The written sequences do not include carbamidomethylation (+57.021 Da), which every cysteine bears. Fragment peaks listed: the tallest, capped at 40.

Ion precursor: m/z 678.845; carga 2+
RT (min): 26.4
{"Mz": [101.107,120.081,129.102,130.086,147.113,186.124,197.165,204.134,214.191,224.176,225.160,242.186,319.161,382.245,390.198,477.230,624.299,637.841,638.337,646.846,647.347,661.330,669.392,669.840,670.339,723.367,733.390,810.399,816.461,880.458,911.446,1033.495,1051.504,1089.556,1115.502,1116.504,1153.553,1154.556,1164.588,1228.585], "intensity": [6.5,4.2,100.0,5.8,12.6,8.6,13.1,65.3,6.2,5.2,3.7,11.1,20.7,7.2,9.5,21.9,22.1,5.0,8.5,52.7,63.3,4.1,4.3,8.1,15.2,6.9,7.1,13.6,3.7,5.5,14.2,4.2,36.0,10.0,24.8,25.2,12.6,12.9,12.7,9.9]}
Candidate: KIGM[Oxidation]TSVFSADGK [0.99]
Modifications: oxidation on M4
Matched intensity: 93%
Backbone bonds with an ion: 11 of 12
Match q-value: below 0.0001
Organism: Prevotella intermedia
Stretches of unproven order: G3-M4
Fragment assignments:
- 147.11: y1+
- 204.13: y2+
- 319.16: y3+
- 390.20: y4+
- 477.23: y5+
- 624.30: y6+
- 723.37: y7+
- 810.40: y8+
- 911.45: y9+
- 1115.50: y11+
- 1228.59: y12+
- 242.19: b2+
- 733.39: b7+
- 880.46: b8+
- 1153.55: b11+
- 129.10: y1-H2O+
- 130.09: y1-NH3+
- 186.12: y2-H2O+
- 1051.50: y11-CH4SO+
- 1164.59: y12-CH4SO+
- 224.18: b2-H2O+
- 225.16: b2-NH3+
- 382.25: b4-CH4SO+
- 669.39: b7-CH4SO+
- 816.46: b8-CH4SO+
- 1089.56: b11-CH4SO+
- 101.11: a1+
- 214.19: a2+
- 646.85: precursor-CH4SO++
- 669.84: precursor-H2O++
- 120.08: F immonium
- 647.35: precursor-CH4SO++ M+1
- 1116.50: y11+ M+1
- 1154.56: b11+ M+1

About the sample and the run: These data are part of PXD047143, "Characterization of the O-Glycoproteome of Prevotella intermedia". This sample is of Prevotella intermedia ATCC 25611 = DSM 20706 origin. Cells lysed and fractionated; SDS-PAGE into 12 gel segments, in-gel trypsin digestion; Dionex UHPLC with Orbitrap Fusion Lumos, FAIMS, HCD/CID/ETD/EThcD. Conditions of this sample: strain: ATCC 25611. Peptides were generated by digestion with trypsin. Which instrument? Orbitrap Fusion Lumos.